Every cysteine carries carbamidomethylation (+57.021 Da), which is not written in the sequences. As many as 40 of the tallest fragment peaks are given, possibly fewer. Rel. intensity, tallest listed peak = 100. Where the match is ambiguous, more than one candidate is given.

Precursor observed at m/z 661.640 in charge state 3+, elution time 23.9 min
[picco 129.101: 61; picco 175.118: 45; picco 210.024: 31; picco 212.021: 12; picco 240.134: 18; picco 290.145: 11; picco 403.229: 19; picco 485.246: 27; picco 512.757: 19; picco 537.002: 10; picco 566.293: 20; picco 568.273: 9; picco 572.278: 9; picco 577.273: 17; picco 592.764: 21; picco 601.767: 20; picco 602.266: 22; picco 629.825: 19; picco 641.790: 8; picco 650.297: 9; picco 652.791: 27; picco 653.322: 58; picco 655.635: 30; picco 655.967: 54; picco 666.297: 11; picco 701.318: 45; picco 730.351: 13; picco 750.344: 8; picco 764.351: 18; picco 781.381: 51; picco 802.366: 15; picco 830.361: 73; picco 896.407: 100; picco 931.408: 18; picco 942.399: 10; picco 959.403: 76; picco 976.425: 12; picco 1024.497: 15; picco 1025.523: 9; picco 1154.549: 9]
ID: NRVDSEEEKDQSYIDR (firm, 99%)
Modified residues: none | Matched intensity: 75% | Backbone bonds with an ion: 12 of 15 | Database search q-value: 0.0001 | Species: Pisum sativum | Neutral mass: 1981.898 Da | Order taken from the database: N1-D4
What each peak is:
175.118: y1
290.145: y2
403.229: y3
566.293: y4
653.322: y5
781.381: y6
896.407: y7
1024.497: y8
512.757: y8^2+
577.273: y9^2+
485.246: b4
572.278: b5
701.318: b6
830.361: b7
959.403: b8
601.767: b10^2+
764.351: y6-17
568.273: y9-18^2+
592.764: b10-18^2+
802.366: a7
931.408: a8
655.635: precursor-18^3+
655.967: precursor-17^3+
602.266: b10^2+ 13C

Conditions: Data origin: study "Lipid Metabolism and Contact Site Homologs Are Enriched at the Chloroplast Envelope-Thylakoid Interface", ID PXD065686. Sample origin: Lathyrus oleraceus. The sample: material: chloroplast membrane fraction; extract: sucrose gradient membrane fraction, in-gel tryptic digest. The protein sample was treated with trypsin for digestion. Spectrometer: Orbitrap Eclipse.